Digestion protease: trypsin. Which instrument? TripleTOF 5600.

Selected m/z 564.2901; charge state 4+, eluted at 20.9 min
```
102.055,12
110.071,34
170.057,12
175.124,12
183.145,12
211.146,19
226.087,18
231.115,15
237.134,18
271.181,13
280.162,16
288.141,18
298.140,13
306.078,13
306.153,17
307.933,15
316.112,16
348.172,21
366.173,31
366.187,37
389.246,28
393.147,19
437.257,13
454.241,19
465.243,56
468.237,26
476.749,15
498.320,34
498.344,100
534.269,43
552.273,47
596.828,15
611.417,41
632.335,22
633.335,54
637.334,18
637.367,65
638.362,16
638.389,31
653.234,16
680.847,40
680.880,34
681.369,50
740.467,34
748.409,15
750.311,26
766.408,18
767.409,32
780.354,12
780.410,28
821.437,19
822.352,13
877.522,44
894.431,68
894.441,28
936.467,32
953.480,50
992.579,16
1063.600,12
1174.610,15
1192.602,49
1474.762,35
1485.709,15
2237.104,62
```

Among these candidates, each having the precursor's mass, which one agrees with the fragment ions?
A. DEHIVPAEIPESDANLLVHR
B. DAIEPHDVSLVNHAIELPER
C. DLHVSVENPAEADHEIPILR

The answer is DLHVSVENPAEADHEIPILR, option C. For the b and y ions, the match counts are 0 for A, 0 for B and 13 for C.

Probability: 99%
What each peak is: 498.34 (y4); 611.42 (y5 +I); 740.47 (y6 +E); 877.52 (y7 +H); 1063.60 (y9 +AD); 596.83 (y10 2+ +E); 632.34 (y11 2+ +A); 454.24 (y12 3+ +P); 1474.76 (y13 +N); 366.17 (b3 +DLH); 465.24 (b4 +V); 552.27 (b5 +S); 894.43 (b8 +VEN); 271.18 (y2-NH3); 1174.61 (y10-H2O); 936.47 (y17-NH3 2+); 348.17 (b3-H2O); 534.27 (b5-H2O); 633.34 (b6-H2O); 237.13 (int. HV); 298.14 (int. PAE); 316.11 (int. EAD); 102.06 (Imm-E); 110.07 (Imm-H)